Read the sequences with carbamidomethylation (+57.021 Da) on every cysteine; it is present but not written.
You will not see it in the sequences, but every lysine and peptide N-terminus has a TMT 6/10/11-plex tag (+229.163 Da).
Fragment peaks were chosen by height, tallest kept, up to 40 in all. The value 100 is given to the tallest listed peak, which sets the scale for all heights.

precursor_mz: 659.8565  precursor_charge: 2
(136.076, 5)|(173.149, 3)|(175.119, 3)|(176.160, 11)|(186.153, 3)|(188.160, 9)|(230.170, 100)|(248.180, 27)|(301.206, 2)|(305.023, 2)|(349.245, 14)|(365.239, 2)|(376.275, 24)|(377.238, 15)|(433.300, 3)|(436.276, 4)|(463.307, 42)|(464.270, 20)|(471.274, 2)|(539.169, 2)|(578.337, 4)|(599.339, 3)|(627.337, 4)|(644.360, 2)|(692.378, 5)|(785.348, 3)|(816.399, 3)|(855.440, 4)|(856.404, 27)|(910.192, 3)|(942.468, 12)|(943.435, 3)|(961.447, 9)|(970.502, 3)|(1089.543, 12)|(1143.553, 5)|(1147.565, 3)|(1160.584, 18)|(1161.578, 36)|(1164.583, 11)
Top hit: FSYNDSK (prob. 0.99)
Mods: only the fixed ones; Explained intensity: 62%; Bonds covered: 6 of 6; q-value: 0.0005; Neutral mass: 1317.698 Da
Peak labels:
(136.076, 5) (immonium Y)|(173.149, 3) (none)|(175.119, 3) (none)|(176.160, 11) (none)|(186.153, 3) (none)|(188.160, 9) (none)|(230.170, 100) (cleaved tag)|(248.180, 27) (none)|(301.206, 2) (none)|(305.023, 2) (none)|(349.245, 14) (a1)|(365.239, 2) (none)|(376.275, 24) (y1)|(377.238, 15) (b1)|(433.300, 3) (none)|(436.276, 4) (a2)|(463.307, 42) (y2)|(464.270, 20) (b2)|(471.274, 2) (none)|(539.169, 2) (none)|(578.337, 4) (y3)|(599.339, 3) (a3)|(627.337, 4) (b3)|(644.360, 2) (none)|(692.378, 5) (y4)|(785.348, 3) (none)|(816.399, 3) (none)|(855.440, 4) (y5)|(856.404, 27) (b5)|(910.192, 3) (none)|(942.468, 12) (y6)|(943.435, 3) (b6)|(961.447, 9) (none)|(970.502, 3) (none)|(1089.543, 12) (none)|(1143.553, 5) (none)|(1147.565, 3) (none)|(1160.584, 18) (none)|(1161.578, 36) (none)|(1164.583, 11) (none)

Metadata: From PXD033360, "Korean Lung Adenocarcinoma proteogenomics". The sample was taken from Homo sapiens. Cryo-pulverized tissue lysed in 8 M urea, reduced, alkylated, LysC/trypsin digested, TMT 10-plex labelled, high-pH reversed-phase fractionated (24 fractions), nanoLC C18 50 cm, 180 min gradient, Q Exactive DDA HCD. Experimental condition: material: lung tissue; clinical group: never-smoker lung adenocarcinoma without EGFR or ALK alteration; extract: tryptic peptides, high-pH reversed-phase fraction, global proteome; fraction: 2. Cleaved with trypsin. Tandem mass spectra were obtained on Q Exactive by means of HCD fragmentation.